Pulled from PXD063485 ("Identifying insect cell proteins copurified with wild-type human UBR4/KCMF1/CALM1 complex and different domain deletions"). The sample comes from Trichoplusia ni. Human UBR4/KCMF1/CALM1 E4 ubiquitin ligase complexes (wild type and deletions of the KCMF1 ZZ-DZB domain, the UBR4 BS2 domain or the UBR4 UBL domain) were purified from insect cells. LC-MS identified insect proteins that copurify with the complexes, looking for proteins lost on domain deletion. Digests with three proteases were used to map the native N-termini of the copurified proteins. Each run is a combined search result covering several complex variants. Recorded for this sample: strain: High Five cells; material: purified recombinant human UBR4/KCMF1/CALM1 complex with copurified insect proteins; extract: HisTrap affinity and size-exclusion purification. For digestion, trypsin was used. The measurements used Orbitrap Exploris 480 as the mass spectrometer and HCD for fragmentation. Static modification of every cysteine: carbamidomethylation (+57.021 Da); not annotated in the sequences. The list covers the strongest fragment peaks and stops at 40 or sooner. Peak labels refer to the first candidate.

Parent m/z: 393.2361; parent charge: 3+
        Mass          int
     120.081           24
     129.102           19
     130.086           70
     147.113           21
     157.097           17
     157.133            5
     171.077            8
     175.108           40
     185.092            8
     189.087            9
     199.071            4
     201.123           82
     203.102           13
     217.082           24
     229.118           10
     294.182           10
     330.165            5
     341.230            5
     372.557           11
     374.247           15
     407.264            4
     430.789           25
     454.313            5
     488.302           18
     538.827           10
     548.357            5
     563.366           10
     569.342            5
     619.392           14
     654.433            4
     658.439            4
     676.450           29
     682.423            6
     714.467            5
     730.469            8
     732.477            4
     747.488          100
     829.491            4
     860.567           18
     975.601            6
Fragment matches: imm. F at 120.081; y1-H2O at 129.102; y1-NH3 at 130.086; y1 at 147.113; a2 at 175.108; b2-H2O at 185.092; int. TD-CO at 189.087; int. TD-H2O at 199.071; int. DI-CO at 201.123; b2 at 203.102; int. TD at 217.082; int. DI at 229.118; y2 at 294.182; int. TDI at 330.165; int. ALR at 341.230; y6^2 at 374.247; y3 at 407.264; y7^2 at 430.789; int. IALR at 454.313; y8^2 at 488.302; y9^2 at 538.827; y4 at 563.366; y5 at 676.450; y6 at 747.488; y7 at 860.567; y8 at 975.601
Best hit: TTDIALRIFK, 99%
Modifications: none
Theoretical neutral mass: 1176.6867 Da
Error: -0.2 ppm
Share of listed intensity explained: 85%
Cleavages seen: 9 of 9
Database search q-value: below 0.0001
Species: Trichoplusia ni
Precursor neutral mass: 1176.686 Da